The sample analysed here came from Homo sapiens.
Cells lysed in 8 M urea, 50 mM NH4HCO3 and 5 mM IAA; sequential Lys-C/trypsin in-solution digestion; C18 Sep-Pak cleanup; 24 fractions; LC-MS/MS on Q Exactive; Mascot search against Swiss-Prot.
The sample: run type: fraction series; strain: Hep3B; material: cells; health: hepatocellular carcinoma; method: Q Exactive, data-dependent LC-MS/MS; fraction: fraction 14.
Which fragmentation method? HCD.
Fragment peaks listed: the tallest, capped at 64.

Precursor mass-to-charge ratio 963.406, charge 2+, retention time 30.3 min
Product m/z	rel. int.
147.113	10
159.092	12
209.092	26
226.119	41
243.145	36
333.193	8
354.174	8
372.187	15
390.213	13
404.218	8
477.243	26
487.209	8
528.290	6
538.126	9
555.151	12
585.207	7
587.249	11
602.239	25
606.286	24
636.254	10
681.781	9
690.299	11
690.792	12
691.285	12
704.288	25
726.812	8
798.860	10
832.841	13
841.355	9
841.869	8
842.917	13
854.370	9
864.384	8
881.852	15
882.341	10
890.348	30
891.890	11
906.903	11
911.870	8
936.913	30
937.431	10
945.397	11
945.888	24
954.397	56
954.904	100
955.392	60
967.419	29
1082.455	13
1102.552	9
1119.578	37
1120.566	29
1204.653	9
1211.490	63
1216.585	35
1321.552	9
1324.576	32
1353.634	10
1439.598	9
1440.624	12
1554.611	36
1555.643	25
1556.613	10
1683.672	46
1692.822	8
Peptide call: NKEDDIEDTMEESGWK - confident, 99%
Elemental formula: C79H120N20O34S; Monoisotopic mass: 1924.7997 Da; Share of listed intensity explained: 53%; From protein: Transmembrane 9 superfamily member 4 (TM9SF4, Q92544); Residues: 313-328; Species: Homo sapiens; Order not shown by the fragments: N1-K2, T9-E11
Assigned peaks:
147.113,y1+
159.092,Imm-W
226.119,b2-NH3+
243.145,b2+
333.193,y2+
354.174,b3-H2O+
372.187,b3+
390.213,y3+
477.243,y4+
487.209,b4+
585.207,b5-NH3+
587.249,b10-H2O++
602.239,b5+
606.286,y5+
881.852,b15-NH3++
890.348,b15++
954.397,p-H2O++
954.904,p-NH3++
967.419,y8+
1082.455,y9+
1211.490,y10+
1324.576,y11+
1439.598,y12+
1554.611,y13+
1683.672,y14+